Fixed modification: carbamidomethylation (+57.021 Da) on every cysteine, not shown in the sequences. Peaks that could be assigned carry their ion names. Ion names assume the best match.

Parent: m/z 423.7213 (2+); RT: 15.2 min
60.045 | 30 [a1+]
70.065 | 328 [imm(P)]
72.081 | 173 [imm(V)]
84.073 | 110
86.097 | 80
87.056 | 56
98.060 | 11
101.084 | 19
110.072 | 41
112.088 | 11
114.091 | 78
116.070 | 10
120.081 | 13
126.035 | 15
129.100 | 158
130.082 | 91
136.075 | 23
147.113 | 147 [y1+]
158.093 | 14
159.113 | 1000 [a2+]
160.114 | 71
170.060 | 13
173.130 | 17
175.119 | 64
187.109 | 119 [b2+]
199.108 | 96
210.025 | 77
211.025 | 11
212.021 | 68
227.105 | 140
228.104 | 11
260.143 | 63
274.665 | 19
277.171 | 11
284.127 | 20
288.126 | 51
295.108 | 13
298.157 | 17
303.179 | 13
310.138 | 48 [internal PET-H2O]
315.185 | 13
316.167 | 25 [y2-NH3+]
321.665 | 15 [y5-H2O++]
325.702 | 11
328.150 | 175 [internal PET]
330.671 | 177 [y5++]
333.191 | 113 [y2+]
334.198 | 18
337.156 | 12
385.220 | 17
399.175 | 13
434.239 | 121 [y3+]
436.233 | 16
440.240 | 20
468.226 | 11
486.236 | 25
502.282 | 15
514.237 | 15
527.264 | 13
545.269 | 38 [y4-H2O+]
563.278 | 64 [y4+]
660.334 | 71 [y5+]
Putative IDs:
  SVPETWK, very strong
Modified residues: none | Molecular formula: C39H59N9O12 | Calculated mass: 845.4283 Da | Precursor error: -0.3 ppm | Cleavages seen: 5 of 6 | Residues whose order the peaks leave open: S1-V2

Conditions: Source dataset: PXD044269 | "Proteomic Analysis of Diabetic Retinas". Species of origin: Mus musculus. The digest was prepared with trypsin. Measurements were performed with LTQ Orbitrap Velos as the instrument.